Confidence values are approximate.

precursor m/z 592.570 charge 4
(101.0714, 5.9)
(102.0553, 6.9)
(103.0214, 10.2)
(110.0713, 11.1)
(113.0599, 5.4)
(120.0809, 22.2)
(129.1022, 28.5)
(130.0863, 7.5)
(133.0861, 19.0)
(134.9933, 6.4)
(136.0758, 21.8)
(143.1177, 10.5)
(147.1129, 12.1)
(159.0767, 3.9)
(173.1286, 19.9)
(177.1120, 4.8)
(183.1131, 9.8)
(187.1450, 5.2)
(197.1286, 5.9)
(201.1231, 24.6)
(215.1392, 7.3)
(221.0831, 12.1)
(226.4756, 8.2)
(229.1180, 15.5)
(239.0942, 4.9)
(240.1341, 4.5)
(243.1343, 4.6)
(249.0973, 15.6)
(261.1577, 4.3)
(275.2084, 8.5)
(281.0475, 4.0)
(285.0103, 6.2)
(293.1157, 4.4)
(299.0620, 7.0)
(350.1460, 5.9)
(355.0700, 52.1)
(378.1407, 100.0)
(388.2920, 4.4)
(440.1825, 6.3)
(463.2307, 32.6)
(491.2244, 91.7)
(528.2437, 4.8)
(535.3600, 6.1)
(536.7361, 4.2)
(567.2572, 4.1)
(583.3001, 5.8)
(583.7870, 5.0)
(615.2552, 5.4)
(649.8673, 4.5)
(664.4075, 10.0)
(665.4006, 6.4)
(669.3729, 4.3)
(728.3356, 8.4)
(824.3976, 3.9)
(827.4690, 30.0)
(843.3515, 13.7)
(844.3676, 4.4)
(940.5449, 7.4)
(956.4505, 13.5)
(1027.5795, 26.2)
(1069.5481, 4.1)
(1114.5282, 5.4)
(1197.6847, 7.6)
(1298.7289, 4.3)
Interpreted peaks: 147.1129 y1, 275.2084 y2, 388.2920 y3, 535.3600 y4, 664.4075 y5, 827.4690 y6, 940.5449 y7, 1027.5795 y8, 1197.6847 y10, 1298.7289 y11, 649.8673 y11++, 229.1180 b2, 956.4505 b8, 1069.5481 b9, 129.1022 y1-H2O, 130.0863 y1-NH3, 201.1231 a2, 440.1825 internal YEF, 102.0553 immonium E, 110.0713 immonium H, 120.0809 immonium F, 136.0758 immonium Y
Candidate: LDISHNFEITGISIYEFLKK, probability 0.99
Calculated mass: 2366.2522 Da | Matched intensity: 34% | Bonds covered: 12 of 19 | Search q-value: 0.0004 | Protein match: Protein DIA2 (DIA2, Q08496) | Position in protein: 651-670 | Observed mass: 2366.251 Da

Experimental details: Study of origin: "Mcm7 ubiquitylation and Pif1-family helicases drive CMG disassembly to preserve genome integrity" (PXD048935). Origin (species): Saccharomyces cerevisiae. Sample details: strain: W303 background; material: cell extract immunoprecipitate; time: mid S-phase; extract: IgG immunoprecipitation, gel lane cut into 40 slices. Protease: trypsin. The data come from Orbitrap Exploris 480.